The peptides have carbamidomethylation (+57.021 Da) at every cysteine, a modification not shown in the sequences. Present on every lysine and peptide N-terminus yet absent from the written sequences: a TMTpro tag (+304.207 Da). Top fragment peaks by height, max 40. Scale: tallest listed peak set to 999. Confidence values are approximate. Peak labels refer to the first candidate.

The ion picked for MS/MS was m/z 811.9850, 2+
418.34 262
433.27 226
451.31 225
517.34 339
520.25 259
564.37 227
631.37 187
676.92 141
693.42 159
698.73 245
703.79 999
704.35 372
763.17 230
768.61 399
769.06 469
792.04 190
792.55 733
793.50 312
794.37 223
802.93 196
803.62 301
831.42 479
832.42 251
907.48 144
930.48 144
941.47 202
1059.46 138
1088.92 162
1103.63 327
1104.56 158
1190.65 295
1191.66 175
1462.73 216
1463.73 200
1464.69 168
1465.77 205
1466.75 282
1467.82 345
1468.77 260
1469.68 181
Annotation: 433.27 -> b1; 451.31 -> y1; 520.25 -> b2; 564.37 -> y2; 693.42 -> y3; 792.55 -> y4; 793.50 -> y4 13C; 802.93 -> parent-H2O^2+; 831.42 -> b5; 832.42 -> b5 13C; 907.48 -> y5; 930.48 -> b6; 1059.46 -> b7; 1103.63 -> y7; 1104.56 -> y7 13C; 1190.65 -> y8; 1191.66 -> y8 13C
Candidate peptides:
* QSPVDVELK - 0.99
Calculated mass: 1621.9536 Da | Precursor mass error: +1.1 ppm | Share of listed intensity explained: 40% | Order not shown by the fragments: P3-V4

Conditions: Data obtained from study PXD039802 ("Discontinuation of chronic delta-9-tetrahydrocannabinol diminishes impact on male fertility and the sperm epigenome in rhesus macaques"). Species of origin: Macaca mulatta. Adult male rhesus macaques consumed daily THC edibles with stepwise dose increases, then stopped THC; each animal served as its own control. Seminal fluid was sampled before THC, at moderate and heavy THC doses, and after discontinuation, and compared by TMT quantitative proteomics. Recorded for this sample: run type: fraction series; material: seminal fluid; mixed conditions: pre-THC, moderate THC, heavy THC and post-discontinuation samples plus pooled reference. Enzymatic digestion was performed using trypsin. The experiment used Orbitrap Fusion as its mass spectrometer. The fragment scans are low resolution (about ±0.5 m/z).